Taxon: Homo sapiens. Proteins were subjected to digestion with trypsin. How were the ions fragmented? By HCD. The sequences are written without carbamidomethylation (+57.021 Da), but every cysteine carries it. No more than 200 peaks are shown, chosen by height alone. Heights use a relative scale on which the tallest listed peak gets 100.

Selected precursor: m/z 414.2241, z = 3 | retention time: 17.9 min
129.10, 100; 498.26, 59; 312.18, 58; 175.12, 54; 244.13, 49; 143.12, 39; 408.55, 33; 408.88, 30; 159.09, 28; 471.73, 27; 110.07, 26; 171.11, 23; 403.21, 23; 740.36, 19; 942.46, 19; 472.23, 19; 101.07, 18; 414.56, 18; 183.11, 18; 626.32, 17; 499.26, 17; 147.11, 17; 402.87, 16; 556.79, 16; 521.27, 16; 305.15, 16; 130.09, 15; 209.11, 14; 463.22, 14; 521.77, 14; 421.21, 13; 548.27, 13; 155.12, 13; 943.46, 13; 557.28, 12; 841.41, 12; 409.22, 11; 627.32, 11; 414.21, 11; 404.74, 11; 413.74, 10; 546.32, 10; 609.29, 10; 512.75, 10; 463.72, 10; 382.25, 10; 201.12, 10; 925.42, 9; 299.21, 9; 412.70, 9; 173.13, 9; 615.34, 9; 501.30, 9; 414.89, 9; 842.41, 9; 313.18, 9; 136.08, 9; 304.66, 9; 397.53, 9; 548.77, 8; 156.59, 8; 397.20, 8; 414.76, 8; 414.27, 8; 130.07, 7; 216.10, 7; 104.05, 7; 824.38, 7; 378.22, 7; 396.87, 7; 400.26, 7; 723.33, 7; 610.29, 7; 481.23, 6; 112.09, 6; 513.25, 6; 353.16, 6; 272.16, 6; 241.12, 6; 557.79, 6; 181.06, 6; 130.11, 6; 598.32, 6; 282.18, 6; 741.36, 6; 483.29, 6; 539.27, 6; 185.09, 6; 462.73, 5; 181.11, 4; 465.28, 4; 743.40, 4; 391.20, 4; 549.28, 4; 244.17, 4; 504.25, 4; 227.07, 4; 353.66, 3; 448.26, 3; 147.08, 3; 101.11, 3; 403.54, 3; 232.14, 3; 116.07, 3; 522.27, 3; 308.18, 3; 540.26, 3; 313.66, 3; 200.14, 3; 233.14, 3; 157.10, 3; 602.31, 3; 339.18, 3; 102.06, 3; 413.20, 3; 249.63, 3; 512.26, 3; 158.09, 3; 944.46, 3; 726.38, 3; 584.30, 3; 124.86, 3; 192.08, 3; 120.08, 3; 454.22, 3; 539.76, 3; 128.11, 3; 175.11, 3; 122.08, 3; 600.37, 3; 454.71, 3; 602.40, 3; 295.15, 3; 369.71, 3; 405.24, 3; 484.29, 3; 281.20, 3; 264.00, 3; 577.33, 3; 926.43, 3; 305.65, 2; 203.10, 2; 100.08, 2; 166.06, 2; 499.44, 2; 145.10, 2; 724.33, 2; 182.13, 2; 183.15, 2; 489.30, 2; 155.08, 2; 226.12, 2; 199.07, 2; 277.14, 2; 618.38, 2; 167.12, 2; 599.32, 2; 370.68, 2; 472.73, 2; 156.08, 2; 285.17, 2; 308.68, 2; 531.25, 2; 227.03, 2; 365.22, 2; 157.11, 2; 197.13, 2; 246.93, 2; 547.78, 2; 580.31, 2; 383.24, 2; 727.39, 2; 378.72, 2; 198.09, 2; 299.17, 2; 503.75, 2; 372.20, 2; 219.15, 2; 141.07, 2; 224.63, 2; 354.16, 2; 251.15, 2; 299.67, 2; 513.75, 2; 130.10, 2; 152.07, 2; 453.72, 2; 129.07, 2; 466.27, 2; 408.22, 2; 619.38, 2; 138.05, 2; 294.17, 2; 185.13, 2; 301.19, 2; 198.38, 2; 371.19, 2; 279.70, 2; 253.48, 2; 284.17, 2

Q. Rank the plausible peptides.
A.
- KAVTTNQWHR (very strong)

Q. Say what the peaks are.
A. 101.07 = Imm-Q, 101.11 = a1, 110.07 = Imm-H, 112.09 = Imm-R-NH3, 143.12 = internal-AV-CO, 156.59 = y2++, 157.10 = y2++ 13C, 157.11 = y1-H2O, 158.09 = y1-NH3, 159.09 = Imm-W, 171.11 = internal-AV, 173.13 = internal-VT-CO, 175.11 = internal-TT-CO, 175.12 = y1, 182.13 = b2-H2O, 183.11 = b2-NH3, 185.09 = internal-TT-H2O, 198.09 = internal-TN-H2O, 200.14 = b2, 201.12 = internal-VT, 203.10 = internal-TT, 216.10 = internal-TN, 241.12 = y3-NH3++, 249.63 = y3++, 272.16 = internal-AVT, 281.20 = b3-H2O, 282.18 = b3-NH3, 295.15 = y2-NH3, 299.17 = b6-H2O++, 299.21 = b3, 299.67 = b6-NH3++, 305.15 = y4-NH3++, 305.65 = y4-NH3++ 13C, 308.18 = b6++, 308.68 = b6++ 13C, 312.18 = y2, 313.18 = y2 13C, 313.66 = y4++, 370.68 = y5++, 371.19 = y5++ 13C, 382.25 = b4-H2O, 400.26 = b4, 408.22 = prec-H2O+++, 408.55 = prec-NH3+++, 408.88 = prec-NH3+++ 13C, 409.22 = prec-NH3+++ 13C2, 421.21 = y6++, 462.73 = y7-H2O++, 463.22 = y7-NH3++, 463.72 = y7-NH3++ 13C, 471.73 = y7++, 472.23 = y7++ 13C, 472.73 = y7++ 13C2, 481.23 = y3-NH3, 483.29 = b5-H2O, 498.26 = y3, 499.26 = y3 13C, 501.30 = b5, 512.26 = y8-H2O++, 512.75 = y8-NH3++, 513.25 = y8-NH3++ 13C, 513.75 = y8-NH3++ 13C2, 521.27 = y8++, 521.77 = y8++ 13C, 522.27 = y8++ 13C2, 547.78 = y9-H2O++, 548.27 = y9-NH3++, 548.77 = y9-NH3++ 13C, 549.28 = y9-NH3++ 13C2, 556.79 = y9++, 557.28 = y9++ 13C, 557.79 = y9++ 13C2, 598.32 = b6-NH3, 599.32 = b6-NH3 13C, 609.29 = y4-NH3, 610.29 = y4-NH3 13C, 615.34 = b6, 626.32 = y4, 627.32 = y4 13C, 723.33 = y5-NH3, 724.33 = y5-NH3 13C, 726.38 = b7-NH3, 727.39 = b7-NH3 13C, 740.36 = y5, 741.36 = y5 13C, 824.38 = y6-NH3, 841.41 = y6, 842.41 = y6 13C, 925.42 = y7-NH3, 926.43 = y7-NH3 13C, 942.46 = y7, 943.46 = y7 13C, 944.46 = y7 13C2

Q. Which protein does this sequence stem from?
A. SEC23-interacting protein (SEC23IP, Q9Y6Y8), residues 372 to 381.